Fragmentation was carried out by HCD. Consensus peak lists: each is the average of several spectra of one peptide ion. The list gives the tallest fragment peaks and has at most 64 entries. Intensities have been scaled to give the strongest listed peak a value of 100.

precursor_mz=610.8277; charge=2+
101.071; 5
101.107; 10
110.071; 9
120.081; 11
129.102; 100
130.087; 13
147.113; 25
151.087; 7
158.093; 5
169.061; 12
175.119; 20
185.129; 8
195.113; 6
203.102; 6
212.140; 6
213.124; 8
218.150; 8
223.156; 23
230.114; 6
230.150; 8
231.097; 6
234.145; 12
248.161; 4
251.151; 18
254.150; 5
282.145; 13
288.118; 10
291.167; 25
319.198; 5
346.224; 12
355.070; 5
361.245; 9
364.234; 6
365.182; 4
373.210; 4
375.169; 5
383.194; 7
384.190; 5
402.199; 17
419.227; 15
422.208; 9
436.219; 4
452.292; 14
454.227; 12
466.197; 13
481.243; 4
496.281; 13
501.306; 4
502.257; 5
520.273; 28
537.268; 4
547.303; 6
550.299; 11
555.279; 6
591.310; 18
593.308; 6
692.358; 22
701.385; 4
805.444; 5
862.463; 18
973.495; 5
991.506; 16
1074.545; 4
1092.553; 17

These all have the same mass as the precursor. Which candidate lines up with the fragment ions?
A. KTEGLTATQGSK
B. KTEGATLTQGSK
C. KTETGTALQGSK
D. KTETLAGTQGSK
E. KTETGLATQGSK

Candidate A, KTEGLTATQGSK.

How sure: almost certain
Ion assignments:
m/z 129.102: y1-H2O
m/z 520.273: y5
m/z 147.113: y1
m/z 291.167: y3
m/z 692.358: y7
m/z 862.463: y9
m/z 591.310: y6
m/z 1092.553: y11
m/z 402.199: y4-NH3
m/z 991.506: y10
m/z 419.227: y4
m/z 130.087: y1-NH3
m/z 234.145: y2
m/z 101.107: a1
m/z 288.118: internal TEG
m/z 230.150: b2
m/z 213.124: b2-NH3
m/z 212.140: b2-H2O
m/z 805.444: y8
m/z 502.257: y5-H2O
m/z 973.495: y10-H2O
m/z 101.071: immonium Q
m/z 701.385: b7
m/z 1074.545: b11